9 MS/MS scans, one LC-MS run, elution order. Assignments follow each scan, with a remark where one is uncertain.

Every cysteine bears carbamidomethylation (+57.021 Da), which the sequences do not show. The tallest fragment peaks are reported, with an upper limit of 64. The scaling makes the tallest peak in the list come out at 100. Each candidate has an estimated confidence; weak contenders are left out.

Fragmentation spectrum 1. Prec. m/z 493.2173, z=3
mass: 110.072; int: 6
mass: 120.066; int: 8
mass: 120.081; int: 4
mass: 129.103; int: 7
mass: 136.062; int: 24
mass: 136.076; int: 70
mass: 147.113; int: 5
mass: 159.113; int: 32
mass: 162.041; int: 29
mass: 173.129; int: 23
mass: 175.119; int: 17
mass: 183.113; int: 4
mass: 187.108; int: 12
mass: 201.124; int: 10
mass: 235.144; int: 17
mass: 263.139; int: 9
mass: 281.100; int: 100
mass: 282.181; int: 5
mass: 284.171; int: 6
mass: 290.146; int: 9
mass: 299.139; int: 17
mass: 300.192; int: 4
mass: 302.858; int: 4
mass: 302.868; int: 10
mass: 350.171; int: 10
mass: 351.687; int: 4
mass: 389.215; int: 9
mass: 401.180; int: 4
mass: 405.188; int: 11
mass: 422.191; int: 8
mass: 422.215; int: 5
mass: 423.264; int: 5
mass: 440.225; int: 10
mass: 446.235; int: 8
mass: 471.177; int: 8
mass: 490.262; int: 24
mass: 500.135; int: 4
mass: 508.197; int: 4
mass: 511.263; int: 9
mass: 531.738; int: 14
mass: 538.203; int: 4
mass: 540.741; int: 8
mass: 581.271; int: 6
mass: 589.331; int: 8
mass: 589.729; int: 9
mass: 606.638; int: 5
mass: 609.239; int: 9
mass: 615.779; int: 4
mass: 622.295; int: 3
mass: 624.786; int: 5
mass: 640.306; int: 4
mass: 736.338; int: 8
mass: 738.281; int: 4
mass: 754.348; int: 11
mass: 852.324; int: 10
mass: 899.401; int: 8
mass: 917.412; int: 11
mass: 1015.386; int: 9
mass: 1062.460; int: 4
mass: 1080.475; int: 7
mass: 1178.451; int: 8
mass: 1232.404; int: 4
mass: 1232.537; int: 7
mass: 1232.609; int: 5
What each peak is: y1 = 147.113 | y2 = 284.171 | y4 = 538.203 | y5 = 609.239 | y6 = 738.281 | y7 = 852.324 | y8 = 1015.386 | y8²⁺ = 508.197 | y9 = 1178.451 | y9²⁺ = 589.729 | b2 = 201.124 | b3 = 300.192 | y1-H2O = 129.103 | y4-H3PO4 = 440.225 | y5-H3PO4 = 511.263 | y6-H3PO4 = 640.306 | y7-H3PO4 = 754.348 | y8-H3PO4 = 917.412 | y9-H3PO4 = 1080.475 | y9-H3PO4²⁺ = 540.741 | b2-H2O = 183.113 | b3-H2O = 282.181 | a2 = 173.129 | int(SVY) = 350.171 | immonium H = 110.072 | immonium Y = 136.076
Ranked matches:
- ISVYYNEASS(ph)HK | 0.60
- ISVYYNEAS(ph)SHK | 0.35

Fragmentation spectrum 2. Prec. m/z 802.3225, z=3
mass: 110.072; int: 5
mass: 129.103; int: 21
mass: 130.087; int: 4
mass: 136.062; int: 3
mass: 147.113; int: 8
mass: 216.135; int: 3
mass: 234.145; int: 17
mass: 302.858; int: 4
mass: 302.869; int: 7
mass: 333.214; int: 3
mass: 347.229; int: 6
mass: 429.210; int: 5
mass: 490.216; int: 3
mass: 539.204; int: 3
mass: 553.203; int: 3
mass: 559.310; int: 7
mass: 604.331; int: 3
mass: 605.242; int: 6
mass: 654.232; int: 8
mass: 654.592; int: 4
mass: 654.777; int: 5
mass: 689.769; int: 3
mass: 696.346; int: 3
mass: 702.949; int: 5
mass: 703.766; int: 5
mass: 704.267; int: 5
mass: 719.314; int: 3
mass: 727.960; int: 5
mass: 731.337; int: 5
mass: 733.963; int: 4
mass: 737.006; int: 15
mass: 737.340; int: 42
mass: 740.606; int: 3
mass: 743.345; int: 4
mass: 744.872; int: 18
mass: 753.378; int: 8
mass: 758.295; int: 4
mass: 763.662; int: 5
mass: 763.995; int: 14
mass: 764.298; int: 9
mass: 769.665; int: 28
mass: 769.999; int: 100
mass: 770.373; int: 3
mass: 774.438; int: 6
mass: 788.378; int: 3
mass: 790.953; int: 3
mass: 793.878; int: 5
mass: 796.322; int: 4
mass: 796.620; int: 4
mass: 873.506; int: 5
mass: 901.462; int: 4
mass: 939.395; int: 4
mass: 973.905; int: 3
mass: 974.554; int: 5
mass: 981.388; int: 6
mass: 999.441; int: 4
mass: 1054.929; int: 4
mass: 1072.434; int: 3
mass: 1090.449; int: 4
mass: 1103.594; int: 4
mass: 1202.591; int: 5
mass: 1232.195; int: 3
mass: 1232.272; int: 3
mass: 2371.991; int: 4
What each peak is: y1 = 147.113 | y2 = 234.145 | y3 = 347.229 | y5 = 604.331 | y8 = 999.441 | y12²⁺ = 719.314 | b4 = 429.210 | b9²⁺ = 553.203 | b11²⁺ = 654.232 | b12²⁺ = 703.766 | y1-H2O = 129.103 | y1-NH3 = 130.087 | y2-H2O = 216.135 | y7-H3PO4 = 788.378 | y8-H3PO4 = 901.462 | y11-H3PO4 = 1202.591 | b11-H3PO4²⁺ = 605.242 | b12-H3PO4²⁺ = 654.777 | precursor-H3PO4³⁺ = 769.665 | precursor-H2O³⁺ = 796.322 | immonium H = 110.072 | b12²⁺ 13C = 704.267
Ranked matches:
- KANDES(ph)NEHSDVIDS(ph)QELSK | 0.99
Formula: C90H147N27O46P2 | Theoretical neutral mass: 2403.9469 Da | Error: -0.5 ppm

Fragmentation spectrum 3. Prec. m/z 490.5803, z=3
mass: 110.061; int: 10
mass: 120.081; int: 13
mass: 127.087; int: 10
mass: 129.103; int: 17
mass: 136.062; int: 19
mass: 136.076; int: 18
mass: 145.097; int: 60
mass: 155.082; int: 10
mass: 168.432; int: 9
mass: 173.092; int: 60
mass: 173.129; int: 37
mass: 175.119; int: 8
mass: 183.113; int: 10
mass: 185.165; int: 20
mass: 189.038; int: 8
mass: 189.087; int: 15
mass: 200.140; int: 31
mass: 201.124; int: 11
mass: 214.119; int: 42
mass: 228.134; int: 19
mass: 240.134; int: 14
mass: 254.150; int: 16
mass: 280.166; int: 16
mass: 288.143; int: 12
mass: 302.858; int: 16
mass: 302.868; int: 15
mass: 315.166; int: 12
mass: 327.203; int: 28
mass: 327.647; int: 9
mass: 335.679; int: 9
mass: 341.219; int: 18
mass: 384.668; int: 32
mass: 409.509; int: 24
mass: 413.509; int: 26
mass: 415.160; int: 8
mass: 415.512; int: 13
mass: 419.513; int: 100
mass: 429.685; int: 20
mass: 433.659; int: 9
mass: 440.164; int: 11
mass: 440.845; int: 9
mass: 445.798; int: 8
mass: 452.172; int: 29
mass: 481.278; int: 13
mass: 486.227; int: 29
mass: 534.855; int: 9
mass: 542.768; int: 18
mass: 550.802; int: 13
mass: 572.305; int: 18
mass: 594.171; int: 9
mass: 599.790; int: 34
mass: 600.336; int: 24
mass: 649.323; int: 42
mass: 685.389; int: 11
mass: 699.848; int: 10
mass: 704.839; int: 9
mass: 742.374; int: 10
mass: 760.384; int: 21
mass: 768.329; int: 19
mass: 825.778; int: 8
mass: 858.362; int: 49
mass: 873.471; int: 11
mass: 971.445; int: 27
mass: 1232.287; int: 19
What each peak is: y3 = 415.160 | y7 = 858.362 | y7²⁺ = 429.685 | y8 = 971.445 | y8²⁺ = 486.227 | y9²⁺ = 542.768 | y10²⁺ = 599.790 | y11²⁺ = 649.323 | y12²⁺ = 699.848 | b2 = 173.092 | y2-H3PO4 = 189.087 | y5-H2O²⁺ = 327.647 | y7-H3PO4 = 760.384 | y8-H3PO4 = 873.471 | y10-H3PO4²⁺ = 550.802 | y11-H3PO4²⁺ = 600.336 | b2-H2O = 155.082 | b3-H2O = 254.150 | b5-H2O = 481.278 | a2 = 145.097 | int(TVN) = 315.166 | int(VNL) = 327.203 | int(NLL) = 341.219
Ranked matches:
- ATVNLLGEEKKST(ph) | 0.65
- ATVNLLGEEKKS(ph)T | 0.35

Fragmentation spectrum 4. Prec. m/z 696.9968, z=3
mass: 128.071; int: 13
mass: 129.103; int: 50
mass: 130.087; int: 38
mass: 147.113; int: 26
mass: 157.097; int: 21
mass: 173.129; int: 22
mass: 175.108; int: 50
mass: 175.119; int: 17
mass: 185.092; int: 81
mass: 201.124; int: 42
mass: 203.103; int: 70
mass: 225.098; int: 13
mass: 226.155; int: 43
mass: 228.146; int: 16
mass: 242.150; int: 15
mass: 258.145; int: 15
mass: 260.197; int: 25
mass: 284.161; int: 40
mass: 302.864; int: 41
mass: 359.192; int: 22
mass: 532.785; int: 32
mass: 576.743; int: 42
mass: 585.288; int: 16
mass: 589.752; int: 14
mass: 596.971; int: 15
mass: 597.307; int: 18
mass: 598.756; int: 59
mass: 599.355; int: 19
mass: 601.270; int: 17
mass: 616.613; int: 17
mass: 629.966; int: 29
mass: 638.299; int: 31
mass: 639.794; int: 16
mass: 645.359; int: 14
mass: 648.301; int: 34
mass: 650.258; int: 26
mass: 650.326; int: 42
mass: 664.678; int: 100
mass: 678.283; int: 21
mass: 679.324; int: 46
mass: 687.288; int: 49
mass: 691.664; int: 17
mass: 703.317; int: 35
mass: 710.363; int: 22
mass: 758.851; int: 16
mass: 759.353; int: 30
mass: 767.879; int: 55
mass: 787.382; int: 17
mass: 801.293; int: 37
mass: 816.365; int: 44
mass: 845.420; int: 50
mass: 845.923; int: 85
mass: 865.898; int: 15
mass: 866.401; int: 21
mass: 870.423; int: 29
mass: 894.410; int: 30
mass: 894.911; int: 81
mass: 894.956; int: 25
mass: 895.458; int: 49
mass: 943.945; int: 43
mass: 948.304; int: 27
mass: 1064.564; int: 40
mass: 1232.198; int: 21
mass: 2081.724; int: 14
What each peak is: y1 = 175.119 | y5 = 650.326 | y6 = 787.382 | y12²⁺ = 758.851 | y13²⁺ = 816.365 | y14²⁺ = 865.898 | y15²⁺ = 894.410 | y16²⁺ = 943.945 | b2 = 203.103 | b4 = 359.192 | y7-H3PO4 = 870.423 | y15-H3PO4²⁺ = 845.420 | y16-H3PO4²⁺ = 894.956 | b2-H2O = 185.092 | b3-H2O = 284.161 | a2 = 175.108 | int(TVG) = 258.145 | y12²⁺ 13C = 759.353 | y15-H3PO4²⁺ 13C = 845.923 | y14²⁺ 13C = 866.401 | y16-H3PO4²⁺ 13C = 895.458
Ranked matches:
- TTVGVDGSLYKT(ph)HPQYSR | 0.90
- TTVGVDGS(ph)LYKTHPQYSR | 0.05
Formula: C88H138N25O32P | Theoretical neutral mass: 2087.9677 Da | Error: +0.4 ppm

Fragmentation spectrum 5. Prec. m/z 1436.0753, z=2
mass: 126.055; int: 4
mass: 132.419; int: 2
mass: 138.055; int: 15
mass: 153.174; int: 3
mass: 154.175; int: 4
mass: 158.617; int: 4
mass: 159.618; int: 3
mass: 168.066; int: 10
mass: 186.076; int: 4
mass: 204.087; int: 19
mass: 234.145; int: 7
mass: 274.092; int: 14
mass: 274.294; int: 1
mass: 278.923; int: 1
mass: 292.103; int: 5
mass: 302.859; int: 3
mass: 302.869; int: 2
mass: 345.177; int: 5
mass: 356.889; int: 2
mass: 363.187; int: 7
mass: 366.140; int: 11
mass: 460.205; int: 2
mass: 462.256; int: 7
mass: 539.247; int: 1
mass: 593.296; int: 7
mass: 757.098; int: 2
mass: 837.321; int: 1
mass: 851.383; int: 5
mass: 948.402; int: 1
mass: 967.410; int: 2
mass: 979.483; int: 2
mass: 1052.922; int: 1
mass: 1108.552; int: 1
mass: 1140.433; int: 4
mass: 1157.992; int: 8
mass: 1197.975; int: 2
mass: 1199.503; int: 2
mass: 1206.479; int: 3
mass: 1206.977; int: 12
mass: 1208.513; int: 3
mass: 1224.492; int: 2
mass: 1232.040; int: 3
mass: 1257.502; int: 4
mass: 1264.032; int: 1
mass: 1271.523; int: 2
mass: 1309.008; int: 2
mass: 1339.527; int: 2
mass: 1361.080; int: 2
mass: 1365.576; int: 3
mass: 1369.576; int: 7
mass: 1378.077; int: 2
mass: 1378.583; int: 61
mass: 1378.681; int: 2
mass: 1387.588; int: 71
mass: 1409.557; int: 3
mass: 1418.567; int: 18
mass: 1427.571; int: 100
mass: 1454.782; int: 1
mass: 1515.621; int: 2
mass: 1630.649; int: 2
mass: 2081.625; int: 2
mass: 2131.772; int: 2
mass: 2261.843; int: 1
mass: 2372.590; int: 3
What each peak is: y2 = 234.145 | y3 = 363.187 | y4 = 462.256 | y5 = 593.296 | y7 = 851.383 | y10 = 1224.492 | y11 = 1339.527 | y20²⁺ = 1206.479 | b4 = 460.205 | b9 = 979.483 | y3-H2O = 345.177 | y8-H2O = 948.402 | b5-H2O = 539.247 | b19-NH3 = 2261.843 | precursor-NH3²⁺ = 1427.571
Ranked matches:
- ETQTPLATHQS(ph)EEDEEDEEMVESK | 0.90
Formula: C112H176N29O55PS | Theoretical neutral mass: 2870.1325 Da | Error: +1.2 ppm

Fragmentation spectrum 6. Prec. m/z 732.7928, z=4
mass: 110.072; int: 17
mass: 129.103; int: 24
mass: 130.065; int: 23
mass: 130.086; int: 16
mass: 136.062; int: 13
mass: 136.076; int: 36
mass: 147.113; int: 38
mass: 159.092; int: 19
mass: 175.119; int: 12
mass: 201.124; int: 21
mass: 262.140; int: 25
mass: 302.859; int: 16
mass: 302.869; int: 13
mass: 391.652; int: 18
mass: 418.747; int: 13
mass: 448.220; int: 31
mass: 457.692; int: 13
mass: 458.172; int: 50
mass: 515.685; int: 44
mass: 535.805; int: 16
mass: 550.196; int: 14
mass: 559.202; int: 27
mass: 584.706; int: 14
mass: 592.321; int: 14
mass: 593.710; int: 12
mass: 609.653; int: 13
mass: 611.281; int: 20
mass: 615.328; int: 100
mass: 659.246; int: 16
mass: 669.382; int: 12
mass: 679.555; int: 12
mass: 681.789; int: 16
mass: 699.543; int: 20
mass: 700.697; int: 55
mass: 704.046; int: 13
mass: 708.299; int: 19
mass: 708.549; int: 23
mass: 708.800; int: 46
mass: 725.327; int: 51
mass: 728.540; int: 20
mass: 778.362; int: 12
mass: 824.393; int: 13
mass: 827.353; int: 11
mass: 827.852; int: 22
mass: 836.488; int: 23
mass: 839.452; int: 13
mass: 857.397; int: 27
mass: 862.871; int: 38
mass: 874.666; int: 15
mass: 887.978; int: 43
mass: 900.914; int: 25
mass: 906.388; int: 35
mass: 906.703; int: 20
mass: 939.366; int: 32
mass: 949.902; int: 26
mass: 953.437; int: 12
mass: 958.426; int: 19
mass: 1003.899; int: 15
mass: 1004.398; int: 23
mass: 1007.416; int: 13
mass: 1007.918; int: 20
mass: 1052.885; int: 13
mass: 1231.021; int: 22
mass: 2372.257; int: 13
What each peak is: y1 = 147.113 | y2 = 262.140 | y3 = 448.220 | y4 = 611.281 | y5 = 725.327 | y6 = 824.393 | y7 = 953.437 | y12²⁺ = 827.353 | y13²⁺ = 862.871 | y14²⁺ = 906.388 | y15²⁺ = 949.902 | y16²⁺ = 1007.416 | b8²⁺ = 458.172 | b9²⁺ = 515.685 | b10²⁺ = 559.202 | b17³⁺ = 659.246 | b18²⁺ = 1052.885 | y1-H2O = 129.103 | y1-NH3 = 130.086 | y12-H3PO4²⁺ = 778.362 | y14-H3PO4²⁺ = 857.397 | y15-H3PO4²⁺ = 900.914 | y16-H3PO4²⁺ = 958.426 | b7-H2O²⁺ = 391.652 | b10-H2O²⁺ = 550.196 | b11-H2O²⁺ = 593.710 | b18-H3PO4²⁺ = 1003.899 | precursor-H3PO4⁴⁺ = 708.299 | precursor-NH3⁴⁺ = 728.540 | immonium H = 110.072 | immonium Y = 136.076 | immonium W = 159.092 | precursor-H3PO4⁴⁺ 13C = 708.549 | precursor-H3PO4⁴⁺ 13C2 = 708.800 | y12²⁺ 13C = 827.852 | b18-H3PO4²⁺ 13C = 1004.398 | y16²⁺ 13C = 1007.918
Ranked matches:
- IGHHS(ph)TSDDSSAYRS(ph)VDEVNYWDK | 0.60
- IGHHST(ph)SDDSSAYRS(ph)VDEVNYWDK | 0.20
- IGHHSTS(ph)DDSSAYRS(ph)VDEVNYWDK | 0.15

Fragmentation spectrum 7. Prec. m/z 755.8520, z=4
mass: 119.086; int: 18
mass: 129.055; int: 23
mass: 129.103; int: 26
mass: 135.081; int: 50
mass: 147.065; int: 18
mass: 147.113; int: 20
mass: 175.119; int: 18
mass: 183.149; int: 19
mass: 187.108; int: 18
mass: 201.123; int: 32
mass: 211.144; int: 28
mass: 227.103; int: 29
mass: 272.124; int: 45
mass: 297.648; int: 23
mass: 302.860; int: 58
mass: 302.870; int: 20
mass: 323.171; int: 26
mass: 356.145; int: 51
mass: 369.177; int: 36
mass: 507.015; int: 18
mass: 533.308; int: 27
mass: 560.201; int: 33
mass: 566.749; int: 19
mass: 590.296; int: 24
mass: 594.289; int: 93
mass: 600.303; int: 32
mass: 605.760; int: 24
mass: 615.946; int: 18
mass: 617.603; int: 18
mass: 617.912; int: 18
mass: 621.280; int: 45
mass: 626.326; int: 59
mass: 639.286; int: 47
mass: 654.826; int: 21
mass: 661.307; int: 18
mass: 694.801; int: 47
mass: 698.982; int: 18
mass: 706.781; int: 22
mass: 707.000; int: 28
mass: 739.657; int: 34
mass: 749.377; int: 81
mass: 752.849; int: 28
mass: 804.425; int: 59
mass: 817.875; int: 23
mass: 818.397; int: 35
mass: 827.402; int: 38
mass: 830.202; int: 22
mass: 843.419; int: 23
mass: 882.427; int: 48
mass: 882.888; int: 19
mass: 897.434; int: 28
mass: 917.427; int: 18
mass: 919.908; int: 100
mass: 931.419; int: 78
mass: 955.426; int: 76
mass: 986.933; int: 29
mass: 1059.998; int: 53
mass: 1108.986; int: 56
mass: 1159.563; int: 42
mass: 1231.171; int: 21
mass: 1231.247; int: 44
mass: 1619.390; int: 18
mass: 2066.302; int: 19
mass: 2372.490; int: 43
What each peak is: y1 = 175.119 | y5 = 626.326 | y11²⁺ = 639.286 | y13²⁺ = 752.849 | y15²⁺ = 882.888 | y16²⁺ = 931.419 | y16³⁺ = 621.280 | y19²⁺ = 1108.986 | y19³⁺ = 739.657 | b3 = 272.124 | b4 = 369.177 | b6 = 594.289 | b8 = 804.425 | b11 = 1159.563 | y9-NH3²⁺ = 566.749 | y11-H3PO4²⁺ = 590.296 | y12-NH3²⁺ = 694.801 | y16-H3PO4²⁺ = 882.427 | y17-H2O²⁺ = 986.933 | y19-H3PO4²⁺ = 1059.998 | a2 = 129.103 | int(PL-CO) = 183.149 | int(PL) = 211.144 | int(PE) = 227.103 | int(PPQ) = 323.171 | int(PEE) = 356.145 | int(PPQPL) = 533.308
Ranked matches:
- VGDPPQPLPEEPMEVQGAERAS(ph)PEPQR | 0.90
Formula: C125H199N36O47PS | Theoretical neutral mass: 3019.3747 Da | Error: +1.4 ppm

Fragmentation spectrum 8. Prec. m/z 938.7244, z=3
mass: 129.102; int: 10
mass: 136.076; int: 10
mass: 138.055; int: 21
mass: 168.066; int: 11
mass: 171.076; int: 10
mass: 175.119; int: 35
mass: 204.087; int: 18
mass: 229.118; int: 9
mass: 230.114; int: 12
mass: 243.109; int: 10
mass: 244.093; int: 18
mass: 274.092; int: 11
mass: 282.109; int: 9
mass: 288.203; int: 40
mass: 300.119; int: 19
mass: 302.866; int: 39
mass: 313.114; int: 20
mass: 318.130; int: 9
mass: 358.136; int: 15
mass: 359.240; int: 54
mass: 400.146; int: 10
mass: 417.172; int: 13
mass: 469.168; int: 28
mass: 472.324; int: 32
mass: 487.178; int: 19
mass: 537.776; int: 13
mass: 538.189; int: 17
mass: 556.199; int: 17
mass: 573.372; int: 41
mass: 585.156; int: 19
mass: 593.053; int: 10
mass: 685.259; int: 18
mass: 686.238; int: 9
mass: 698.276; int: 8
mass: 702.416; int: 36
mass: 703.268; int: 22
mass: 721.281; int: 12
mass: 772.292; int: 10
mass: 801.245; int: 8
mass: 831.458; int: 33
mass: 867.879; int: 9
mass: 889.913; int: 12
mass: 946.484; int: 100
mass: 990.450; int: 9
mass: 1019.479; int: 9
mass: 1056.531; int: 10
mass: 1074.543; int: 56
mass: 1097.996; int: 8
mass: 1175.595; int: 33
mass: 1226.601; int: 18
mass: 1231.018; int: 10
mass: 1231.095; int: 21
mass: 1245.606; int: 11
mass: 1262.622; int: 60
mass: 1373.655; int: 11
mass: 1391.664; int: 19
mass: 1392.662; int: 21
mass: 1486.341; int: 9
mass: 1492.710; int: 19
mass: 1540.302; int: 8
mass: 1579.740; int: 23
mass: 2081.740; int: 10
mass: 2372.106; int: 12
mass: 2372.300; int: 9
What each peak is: y1 = 175.119 | y2 = 288.203 | y3 = 359.240 | y4 = 472.324 | y5 = 573.372 | y6 = 702.416 | y7 = 831.458 | y8 = 946.484 | y9 = 1074.543 | y9²⁺ = 537.776 | y10 = 1175.595 | y11 = 1262.622 | y12 = 1391.664 | y13 = 1492.710 | y14 = 1579.740 | b5 = 585.156 | y9-H2O = 1056.531 | y11-NH3 = 1245.606 | y12-H2O = 1373.655 | b3-H3PO4 = 244.093 | b4-H3PO4 = 358.136 | b5-H3PO4 = 487.178 | b7-H3PO4 = 721.281 | b7-H2O = 801.245 | int(TQ) = 230.114 | int(NQ) = 243.109 | int(STE-H2O) = 300.119 | int(STE) = 318.130 | int(SSNQ) = 417.172 | y12 13C = 1392.662
Ranked matches:
- SS(ph)SNESFSSNQSTESTQDEETLALR | 0.45
- SSS(ph)NESFSSNQSTESTQDEETLALR | 0.40
- S(ph)SSNESFSSNQSTESTQDEETLALR | 0.10

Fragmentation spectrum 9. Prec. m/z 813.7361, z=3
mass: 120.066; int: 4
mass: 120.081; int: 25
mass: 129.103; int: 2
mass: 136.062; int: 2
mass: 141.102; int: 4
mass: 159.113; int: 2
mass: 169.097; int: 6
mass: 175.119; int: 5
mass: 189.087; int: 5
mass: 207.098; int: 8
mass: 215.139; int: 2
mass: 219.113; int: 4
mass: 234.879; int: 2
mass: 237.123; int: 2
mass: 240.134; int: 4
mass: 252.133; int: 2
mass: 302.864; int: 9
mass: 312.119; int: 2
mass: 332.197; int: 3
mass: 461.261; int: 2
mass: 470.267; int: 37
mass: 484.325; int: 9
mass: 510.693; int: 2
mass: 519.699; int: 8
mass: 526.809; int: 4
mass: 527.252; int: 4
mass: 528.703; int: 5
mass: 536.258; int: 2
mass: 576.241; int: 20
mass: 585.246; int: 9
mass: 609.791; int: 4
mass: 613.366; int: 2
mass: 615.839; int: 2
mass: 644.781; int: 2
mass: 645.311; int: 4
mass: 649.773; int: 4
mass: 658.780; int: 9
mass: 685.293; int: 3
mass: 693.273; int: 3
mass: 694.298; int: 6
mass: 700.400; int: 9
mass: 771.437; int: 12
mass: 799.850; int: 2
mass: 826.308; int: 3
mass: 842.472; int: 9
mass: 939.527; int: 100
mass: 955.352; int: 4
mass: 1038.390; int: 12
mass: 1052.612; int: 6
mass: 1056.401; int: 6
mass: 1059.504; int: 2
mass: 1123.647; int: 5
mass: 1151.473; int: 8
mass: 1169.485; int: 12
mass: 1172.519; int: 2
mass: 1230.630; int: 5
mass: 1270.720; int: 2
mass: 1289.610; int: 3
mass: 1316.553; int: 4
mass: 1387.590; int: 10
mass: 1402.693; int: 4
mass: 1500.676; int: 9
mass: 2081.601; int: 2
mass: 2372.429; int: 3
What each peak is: y1 = 175.119 | y4 = 484.325 | y5 = 613.366 | y6 = 700.400 | y7 = 771.437 | y8 = 842.472 | y9 = 939.527 | y9²⁺ = 470.267 | y10 = 1052.612 | y10²⁺ = 526.809 | y11 = 1123.647 | y12 = 1270.720 | b8 = 826.308 | b9 = 955.352 | b10 = 1056.401 | b10²⁺ = 528.703 | b11 = 1169.485 | b11²⁺ = 585.246 | b12 = 1316.553 | b12²⁺ = 658.780 | b13 = 1387.590 | b13²⁺ = 694.298 | b14 = 1500.676 | y9-H2O²⁺ = 461.261 | b7-H2O = 693.273 | b10-H2O = 1038.390 | b10-H2O²⁺ = 519.699 | b11-H2O = 1151.473 | b11-H3PO4²⁺ = 536.258 | b11-H2O²⁺ = 576.241 | b12-H3PO4²⁺ = 609.791 | b12-H2O²⁺ = 649.773 | b13-H3PO4 = 1289.610 | b13-H3PO4²⁺ = 645.311 | b13-H2O²⁺ = 685.293 | b14-H3PO4 = 1402.693 | int(PA-CO) = 141.102 | int(PA) = 169.097 | int(TL) = 215.139 | int(FA) = 219.113 | int(PAA) = 240.134 | int(LFA) = 332.197 | immonium F = 120.081
Ranked matches:
- RGSS(ph)GSVDETLFALPAASEPVIR | 0.35
- RGS(ph)SGSVDETLFALPAASEPVIR | 0.35
- RGSSGS(ph)VDETLFALPAASEPVIR | 0.25

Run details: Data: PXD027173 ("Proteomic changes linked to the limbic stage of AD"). Origin (species): Homo sapiens. Conditions of this sample: material: brain tissue, entorhinal cortex; clinical group: Alzheimer's disease (Braak stage III-IV); extract: Fe(III)-IMAC phosphopeptide enrichment. Proteolysis was carried out with trypsin. For these measurements the instrument was Q Exactive HF and fragmentation was done by HCD.